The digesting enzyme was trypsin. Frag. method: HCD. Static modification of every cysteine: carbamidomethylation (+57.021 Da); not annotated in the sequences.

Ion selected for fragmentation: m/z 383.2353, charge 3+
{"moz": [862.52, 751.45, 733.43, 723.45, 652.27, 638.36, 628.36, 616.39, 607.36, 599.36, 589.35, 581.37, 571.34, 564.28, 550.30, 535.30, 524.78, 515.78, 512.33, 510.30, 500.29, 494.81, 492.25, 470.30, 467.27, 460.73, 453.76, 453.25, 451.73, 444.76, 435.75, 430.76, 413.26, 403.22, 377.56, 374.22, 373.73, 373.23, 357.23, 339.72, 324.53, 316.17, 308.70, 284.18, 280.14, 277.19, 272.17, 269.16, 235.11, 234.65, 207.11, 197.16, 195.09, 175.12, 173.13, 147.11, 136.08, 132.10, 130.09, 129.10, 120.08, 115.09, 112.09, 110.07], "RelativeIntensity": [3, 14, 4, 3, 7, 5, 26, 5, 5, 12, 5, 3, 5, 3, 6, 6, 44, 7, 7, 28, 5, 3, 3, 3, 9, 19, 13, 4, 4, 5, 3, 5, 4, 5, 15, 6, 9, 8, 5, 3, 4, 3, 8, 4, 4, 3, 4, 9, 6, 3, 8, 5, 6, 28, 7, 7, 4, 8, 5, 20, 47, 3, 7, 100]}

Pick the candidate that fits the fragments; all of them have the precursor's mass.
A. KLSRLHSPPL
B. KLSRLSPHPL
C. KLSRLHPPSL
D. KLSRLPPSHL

D fits best. Matched fragment ions of the b and y series: 4 for A, 4 for B, 4 for C and 6 for D.

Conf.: firm, 99%
Peak identities: 110.07 -> Imm-H; 112.09 -> Imm-R-NH3; 132.10 -> y1; 234.65 -> b4-NH3++; 269.16 -> y2; 339.72 -> b6-NH3++; 377.56 -> prec-NH3+++; 444.76 -> y8-H2O++; 453.25 -> y4; 453.76 -> y8++; 470.30 -> int. LSRL; 500.29 -> b9-NH3++; 510.30 -> y9++; 550.30 -> y5; 581.37 -> b5-NH3; 862.52 -> b8-NH3